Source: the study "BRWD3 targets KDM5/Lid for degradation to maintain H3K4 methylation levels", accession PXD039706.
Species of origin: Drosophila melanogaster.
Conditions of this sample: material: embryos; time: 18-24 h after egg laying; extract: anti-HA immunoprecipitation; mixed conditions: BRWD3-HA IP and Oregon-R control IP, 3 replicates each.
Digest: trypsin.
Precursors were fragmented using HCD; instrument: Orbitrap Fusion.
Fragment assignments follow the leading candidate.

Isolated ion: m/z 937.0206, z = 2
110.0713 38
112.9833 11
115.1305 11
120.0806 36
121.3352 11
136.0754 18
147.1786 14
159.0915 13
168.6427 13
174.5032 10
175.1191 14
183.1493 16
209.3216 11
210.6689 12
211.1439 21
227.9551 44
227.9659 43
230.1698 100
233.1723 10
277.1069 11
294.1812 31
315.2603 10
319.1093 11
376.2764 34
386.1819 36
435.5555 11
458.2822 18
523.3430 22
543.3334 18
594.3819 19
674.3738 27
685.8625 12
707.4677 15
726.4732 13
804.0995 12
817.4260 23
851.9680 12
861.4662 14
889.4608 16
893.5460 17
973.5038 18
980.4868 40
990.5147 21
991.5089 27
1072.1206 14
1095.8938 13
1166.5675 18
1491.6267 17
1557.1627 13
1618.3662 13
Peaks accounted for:
y1 +K[+229.1629]	376.2764
y2 +F	523.3430
y3 +A	594.3819
y4 +L	707.4677
y5 +W	893.5460
b2 +[+229.1629]-ID	458.2822
b6	817.4260
b7 +Y	980.4868
b8 +W	1166.5675
a1	315.2603
F immonium	120.0806
Y immonium	136.0754
W immonium	159.0915
cleaved tag	230.1698
Proposed sequence: [+229.1629]-IDSSNAYWLAFK[+229.1629], probability 99%
Modifications: a TMT 6/10/11-plex tag on the N-terminus and a TMT 6/10/11-plex tag on K12
Formula: C83[13C]8H135N17[15N]2O23
Calculated mass: 1872.0187 Da
Explained intensity: 38%
Bonds covered: 7 of 11